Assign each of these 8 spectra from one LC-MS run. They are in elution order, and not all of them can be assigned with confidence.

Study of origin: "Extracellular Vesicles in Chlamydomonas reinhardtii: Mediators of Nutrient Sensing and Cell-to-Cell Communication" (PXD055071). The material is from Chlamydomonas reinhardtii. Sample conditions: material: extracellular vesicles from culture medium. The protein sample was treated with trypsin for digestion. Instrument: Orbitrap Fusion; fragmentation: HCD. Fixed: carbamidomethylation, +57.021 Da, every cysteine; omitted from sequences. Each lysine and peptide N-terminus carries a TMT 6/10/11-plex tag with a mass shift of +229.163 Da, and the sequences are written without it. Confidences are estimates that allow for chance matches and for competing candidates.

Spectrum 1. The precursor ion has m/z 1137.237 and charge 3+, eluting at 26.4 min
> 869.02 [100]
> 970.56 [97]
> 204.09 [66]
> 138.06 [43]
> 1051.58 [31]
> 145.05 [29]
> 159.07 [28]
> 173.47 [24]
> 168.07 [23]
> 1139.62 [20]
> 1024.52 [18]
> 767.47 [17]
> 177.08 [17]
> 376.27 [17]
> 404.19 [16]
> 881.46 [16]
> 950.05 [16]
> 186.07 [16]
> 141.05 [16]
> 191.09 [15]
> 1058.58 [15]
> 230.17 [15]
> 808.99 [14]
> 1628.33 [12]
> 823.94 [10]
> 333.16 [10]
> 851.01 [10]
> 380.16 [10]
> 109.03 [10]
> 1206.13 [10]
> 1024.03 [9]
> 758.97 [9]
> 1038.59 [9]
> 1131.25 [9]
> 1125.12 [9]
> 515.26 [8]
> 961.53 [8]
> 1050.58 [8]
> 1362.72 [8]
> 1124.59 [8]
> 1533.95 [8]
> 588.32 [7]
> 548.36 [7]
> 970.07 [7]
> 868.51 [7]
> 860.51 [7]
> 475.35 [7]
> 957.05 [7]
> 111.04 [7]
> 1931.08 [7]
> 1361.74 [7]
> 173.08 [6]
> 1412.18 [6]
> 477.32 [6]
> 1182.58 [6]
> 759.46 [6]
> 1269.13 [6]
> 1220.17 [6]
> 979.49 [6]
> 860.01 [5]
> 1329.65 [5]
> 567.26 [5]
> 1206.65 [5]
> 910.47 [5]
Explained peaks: y5 515.26 | y13 1362.72 | y20 2+ 1182.58 | y26 3+ 979.49 | b4 588.32 | b12 2+ 823.94 | b13 2+ 881.46 | b16 2+ 1024.03 | b21-NH3 2+ 1269.13 | precursor-NH3 3+ 1131.25 | tag ion 230.17
Peptide call: VGSDGSAELKEDDGIDYAATTVQLPGGER with an M+1 precursor (outside chance) or VGSDGSAELKEDDGIDYAATTVQ[+0.9840]LPGGER (outside chance)
The extra dalton could be deamidation or an isotope peak.

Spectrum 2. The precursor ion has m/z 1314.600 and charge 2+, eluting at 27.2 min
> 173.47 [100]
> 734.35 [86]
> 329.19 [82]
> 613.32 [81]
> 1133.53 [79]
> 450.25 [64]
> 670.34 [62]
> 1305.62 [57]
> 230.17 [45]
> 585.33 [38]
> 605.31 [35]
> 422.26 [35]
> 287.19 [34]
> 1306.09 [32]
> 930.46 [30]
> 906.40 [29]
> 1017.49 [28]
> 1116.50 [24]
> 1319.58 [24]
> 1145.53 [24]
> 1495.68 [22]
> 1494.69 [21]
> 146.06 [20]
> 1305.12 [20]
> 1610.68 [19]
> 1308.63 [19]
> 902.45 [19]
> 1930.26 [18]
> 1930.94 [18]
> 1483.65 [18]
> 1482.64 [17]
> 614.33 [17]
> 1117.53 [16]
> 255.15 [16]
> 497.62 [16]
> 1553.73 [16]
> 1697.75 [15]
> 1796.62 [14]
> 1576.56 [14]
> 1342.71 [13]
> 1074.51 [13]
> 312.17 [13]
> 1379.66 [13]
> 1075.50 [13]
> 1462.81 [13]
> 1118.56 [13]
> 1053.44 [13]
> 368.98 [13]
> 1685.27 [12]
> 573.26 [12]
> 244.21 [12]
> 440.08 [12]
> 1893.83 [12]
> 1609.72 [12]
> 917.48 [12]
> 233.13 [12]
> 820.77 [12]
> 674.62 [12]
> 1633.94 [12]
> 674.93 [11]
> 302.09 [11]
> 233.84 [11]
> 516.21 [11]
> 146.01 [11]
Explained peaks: y3 329.19 | y5 605.31 | y6 734.35 | y8 906.40 | y10 1133.53 | y12 1319.58 | y13 1482.64 | y15 1610.68 | y16 1697.75 | b1 287.19 | b2 450.25 | b3 613.32 | b4 670.34 | b6 930.46 | b7 1017.49 | b8 1074.51 | b9 1145.53 | b10 1308.63 | b11 1379.66 | b12 1494.69 | b16 1893.83 | y2-NH3 255.15 | y3-NH3 312.17 | y10-NH3 1116.50 | a2 422.26 | a3 585.33 | precursor-H2O 2+ 1305.12 | tag ion 230.17 | precursor-H2O 2+ isotope 1305.62 | y13 isotope 1483.65 | b12 isotope 1495.68
Peptide call: GYYGPYSGAYADNLGDEFEGPR with an M+1 precursor (secure)
Matched intensity: 66%

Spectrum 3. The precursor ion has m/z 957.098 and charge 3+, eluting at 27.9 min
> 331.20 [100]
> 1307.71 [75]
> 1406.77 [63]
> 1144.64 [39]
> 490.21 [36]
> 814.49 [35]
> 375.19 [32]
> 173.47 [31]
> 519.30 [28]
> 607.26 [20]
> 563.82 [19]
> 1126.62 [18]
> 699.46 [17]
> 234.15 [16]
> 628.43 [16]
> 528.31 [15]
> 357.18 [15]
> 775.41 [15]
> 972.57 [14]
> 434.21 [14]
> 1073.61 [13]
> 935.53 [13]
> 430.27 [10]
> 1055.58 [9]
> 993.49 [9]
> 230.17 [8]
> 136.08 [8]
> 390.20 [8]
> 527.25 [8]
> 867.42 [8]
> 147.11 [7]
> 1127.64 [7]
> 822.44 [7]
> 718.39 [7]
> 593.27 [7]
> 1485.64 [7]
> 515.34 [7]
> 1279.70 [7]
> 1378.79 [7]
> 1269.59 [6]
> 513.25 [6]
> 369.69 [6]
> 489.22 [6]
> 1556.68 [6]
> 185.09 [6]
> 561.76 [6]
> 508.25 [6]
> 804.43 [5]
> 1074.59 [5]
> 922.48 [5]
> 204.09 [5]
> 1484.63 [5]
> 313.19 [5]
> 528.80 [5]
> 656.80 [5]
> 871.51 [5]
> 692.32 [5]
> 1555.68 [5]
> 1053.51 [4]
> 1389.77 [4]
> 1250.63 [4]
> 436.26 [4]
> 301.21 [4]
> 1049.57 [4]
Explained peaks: y4 508.25 | y6 718.39 | y7 775.41 | y8 922.48 | y13 1484.63 | y14 1555.68 | b1 301.21 | b6 2+ 369.69 | b7 867.42 | b7 2+ 434.21 | b8 1053.51 | b8 2+ 527.25 | b9 2+ 607.26 | b10 2+ 656.80 | b11 2+ 692.32 | tag ion 230.17 | y13 isotope 1485.64 | y14 isotope 1556.68
Peptide call: AGAHGDEWCVASEDCAFGPIGFER with an M+2 precursor (probable)
Matched intensity: 15%

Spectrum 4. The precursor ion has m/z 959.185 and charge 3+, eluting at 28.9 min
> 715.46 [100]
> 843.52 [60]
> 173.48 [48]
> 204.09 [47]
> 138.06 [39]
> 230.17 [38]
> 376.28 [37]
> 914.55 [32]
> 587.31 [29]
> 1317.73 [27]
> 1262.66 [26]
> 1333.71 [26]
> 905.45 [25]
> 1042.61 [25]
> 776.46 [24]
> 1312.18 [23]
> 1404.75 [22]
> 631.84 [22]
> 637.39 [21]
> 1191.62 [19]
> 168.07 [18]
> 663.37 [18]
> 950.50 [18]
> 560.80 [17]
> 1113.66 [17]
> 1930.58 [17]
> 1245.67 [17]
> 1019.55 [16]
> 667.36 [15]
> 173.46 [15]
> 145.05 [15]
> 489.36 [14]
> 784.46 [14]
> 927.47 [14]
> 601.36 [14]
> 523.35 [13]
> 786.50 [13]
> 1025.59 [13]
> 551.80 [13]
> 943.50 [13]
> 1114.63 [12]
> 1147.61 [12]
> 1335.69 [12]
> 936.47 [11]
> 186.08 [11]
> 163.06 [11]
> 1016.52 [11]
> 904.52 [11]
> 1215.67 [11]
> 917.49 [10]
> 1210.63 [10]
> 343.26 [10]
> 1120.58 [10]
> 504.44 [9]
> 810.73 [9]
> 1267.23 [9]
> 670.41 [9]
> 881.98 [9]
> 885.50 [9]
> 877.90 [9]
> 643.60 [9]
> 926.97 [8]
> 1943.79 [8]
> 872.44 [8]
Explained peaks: y1 376.28 | y2 489.36 | y4 715.46 | y5 786.50 | y6 843.52 | y7 914.55 | y8 1042.61 | y9 1113.66 | b4 663.37 | b5 776.46 | b6 904.52 | b7 1019.55 | b8 1120.58 | b9 1191.62 | b10 1262.66 | b11 1333.71 | b12 1404.75 | y8-NH3 1025.59 | tag ion 230.17
Peptide call: AAQYLQDTAAAATQQAQAGAPELK with an M+1 precursor (secure)
Matched intensity: 42%

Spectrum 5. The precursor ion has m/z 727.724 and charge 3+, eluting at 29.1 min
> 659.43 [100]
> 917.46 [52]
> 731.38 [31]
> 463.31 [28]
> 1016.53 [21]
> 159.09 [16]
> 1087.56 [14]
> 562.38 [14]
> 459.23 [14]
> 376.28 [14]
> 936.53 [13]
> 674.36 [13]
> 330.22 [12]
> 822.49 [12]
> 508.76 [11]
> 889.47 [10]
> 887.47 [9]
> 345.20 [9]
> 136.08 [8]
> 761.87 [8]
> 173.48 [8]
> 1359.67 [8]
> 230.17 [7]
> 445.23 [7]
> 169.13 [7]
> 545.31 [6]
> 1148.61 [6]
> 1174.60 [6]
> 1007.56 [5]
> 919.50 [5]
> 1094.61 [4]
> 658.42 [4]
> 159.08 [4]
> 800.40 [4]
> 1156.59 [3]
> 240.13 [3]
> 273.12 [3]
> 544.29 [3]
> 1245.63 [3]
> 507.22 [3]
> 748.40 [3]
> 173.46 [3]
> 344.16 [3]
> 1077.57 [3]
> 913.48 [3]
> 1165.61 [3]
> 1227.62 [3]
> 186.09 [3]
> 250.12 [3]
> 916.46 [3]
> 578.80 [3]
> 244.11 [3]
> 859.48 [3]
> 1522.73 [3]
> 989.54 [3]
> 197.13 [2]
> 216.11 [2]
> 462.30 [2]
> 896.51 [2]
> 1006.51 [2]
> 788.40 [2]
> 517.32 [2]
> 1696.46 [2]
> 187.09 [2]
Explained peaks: y1 376.28 | y2 463.31 | y3 562.38 | y4 659.43 | y4 2+ 330.22 | y5 822.49 | y6 936.53 | y8 1094.61 | b1 345.20 | b3 545.31 | b4 674.36 | b5 731.38 | b6 917.46 | b7 1016.53 | b8 1087.56 | b9 1174.60 | b10 1245.63 | b11 1359.67 | b12 1522.73 | y6-NH3 919.50 | y8-NH3 1077.57 | y9-NH3 1148.61 | b9-H2O 1156.59 | b10-H2O 1227.62 | a3 517.32 | a6 889.47 | int(AS) 159.08 | int(PV-CO) 169.13 | int(AN) 186.09 | int(PV) 197.13 | int(GW-CO) 216.11 | int(GW) 244.11 | int(SAN) 273.12 | int(ASAN) 344.16 | immonium Y 136.08 | immonium W 159.09 | tag ion 230.17
Peptide call: N[+0.9840]SIEGWVASANYPVSK (secure)
Matched intensity: 80%

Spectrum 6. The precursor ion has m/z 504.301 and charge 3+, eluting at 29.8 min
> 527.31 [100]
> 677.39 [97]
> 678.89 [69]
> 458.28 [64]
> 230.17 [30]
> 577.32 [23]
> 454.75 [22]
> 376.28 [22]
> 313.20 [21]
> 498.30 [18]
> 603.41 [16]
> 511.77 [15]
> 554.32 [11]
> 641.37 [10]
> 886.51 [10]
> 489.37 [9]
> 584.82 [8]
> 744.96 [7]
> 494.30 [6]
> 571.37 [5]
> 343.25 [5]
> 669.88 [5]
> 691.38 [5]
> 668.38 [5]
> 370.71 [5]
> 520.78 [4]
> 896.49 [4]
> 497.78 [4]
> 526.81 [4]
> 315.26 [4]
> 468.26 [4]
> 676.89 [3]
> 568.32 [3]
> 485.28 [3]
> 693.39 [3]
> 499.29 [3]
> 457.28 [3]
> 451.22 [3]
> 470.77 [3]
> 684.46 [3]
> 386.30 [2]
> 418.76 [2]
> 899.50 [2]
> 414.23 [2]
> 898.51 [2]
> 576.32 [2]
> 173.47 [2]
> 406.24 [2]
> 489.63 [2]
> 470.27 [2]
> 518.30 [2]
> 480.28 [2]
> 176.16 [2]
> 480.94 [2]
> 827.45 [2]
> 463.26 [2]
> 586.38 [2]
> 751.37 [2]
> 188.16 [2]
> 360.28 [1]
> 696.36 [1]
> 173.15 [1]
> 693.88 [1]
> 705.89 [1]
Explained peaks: y1 376.28 | y2 489.37 | y3 603.41 | y4 2+ 370.71 | y5 827.45 | y5 2+ 414.23 | y6 2+ 470.77 | y7 2+ 527.31 | y8 2+ 584.82 | b1 343.25 | b2 458.28 | b3 571.37 | b4 684.46 | y3-NH3 586.38 | y7-H2O 2+ 518.30 | y8-NH3 2+ 576.32 | a1 315.26 | precursor-H2O 3+ 498.30 | int(ILSD[+21.9819]) 451.22 | tag ion 230.17
Peptide call: LDILSDNIK, carrying a sodium ion in place of a proton (+21.982 Da) at an undetermined site (probable)

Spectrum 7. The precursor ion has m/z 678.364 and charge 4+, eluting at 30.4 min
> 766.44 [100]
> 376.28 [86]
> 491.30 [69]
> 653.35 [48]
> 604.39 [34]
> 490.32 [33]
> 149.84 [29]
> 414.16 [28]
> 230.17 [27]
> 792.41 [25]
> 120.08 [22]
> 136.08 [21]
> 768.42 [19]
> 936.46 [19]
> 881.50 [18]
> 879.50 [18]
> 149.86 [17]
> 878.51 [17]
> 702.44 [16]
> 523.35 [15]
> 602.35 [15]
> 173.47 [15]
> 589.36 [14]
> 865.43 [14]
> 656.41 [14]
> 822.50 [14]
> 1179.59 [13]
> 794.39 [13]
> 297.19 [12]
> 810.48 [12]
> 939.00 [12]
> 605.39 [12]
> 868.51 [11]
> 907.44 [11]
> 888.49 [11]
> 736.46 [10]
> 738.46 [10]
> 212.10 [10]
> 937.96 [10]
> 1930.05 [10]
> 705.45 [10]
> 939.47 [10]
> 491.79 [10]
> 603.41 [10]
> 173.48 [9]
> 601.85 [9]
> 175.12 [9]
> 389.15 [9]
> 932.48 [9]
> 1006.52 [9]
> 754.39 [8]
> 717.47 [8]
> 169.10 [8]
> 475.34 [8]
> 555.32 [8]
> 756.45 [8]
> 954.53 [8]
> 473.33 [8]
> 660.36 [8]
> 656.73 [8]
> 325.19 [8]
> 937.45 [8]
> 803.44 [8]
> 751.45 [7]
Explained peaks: y1 376.28 | y2 491.30 | y3 604.39 | y6 879.50 | b3 653.35 | b4 766.44 | b8 1179.59 | b3-CH4SO 589.36 | b4-CH4SO 702.44 | int(PGG) 212.10 | int(PGGI) 325.19 | int(PSND) 414.16 | immonium Y 136.08 | tag ion 230.17
Peptide call: M[+15.9949]LYIPSNDLNTPGGISSTLN[+0.9840]K (probable)
Matched intensity: 44%

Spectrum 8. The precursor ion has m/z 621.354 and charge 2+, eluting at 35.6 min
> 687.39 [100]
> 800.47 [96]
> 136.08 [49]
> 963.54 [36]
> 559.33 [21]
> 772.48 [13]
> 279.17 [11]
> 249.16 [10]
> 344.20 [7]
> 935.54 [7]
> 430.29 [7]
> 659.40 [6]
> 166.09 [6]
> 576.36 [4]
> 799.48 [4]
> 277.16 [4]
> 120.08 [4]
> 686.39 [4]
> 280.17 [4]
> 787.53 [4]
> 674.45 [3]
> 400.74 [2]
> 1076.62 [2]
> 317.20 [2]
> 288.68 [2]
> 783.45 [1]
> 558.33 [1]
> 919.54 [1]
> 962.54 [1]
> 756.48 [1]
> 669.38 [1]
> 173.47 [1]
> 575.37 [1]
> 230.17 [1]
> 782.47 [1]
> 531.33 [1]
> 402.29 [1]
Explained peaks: y1 166.09 | y2 279.17 | b1 317.20 | b2 430.29 | b3 559.33 | b4 687.39 | b5 800.47 | b6 963.54 | b7 1076.62 | b4-H2O 669.38 | b5-H2O 782.47 | b5-NH3 783.45 | a2 402.29 | a3 531.33 | a4 659.40 | a5 772.48 | a6 935.54 | int(IY-CO) 249.16 | int(IY) 277.16 | immonium F 120.08 | immonium Y 136.08 | tag ion 230.17
Peptide call: SLEQIYLF (secure)
Matched intensity: 90%
Peptide ends: one end was not made by the enzyme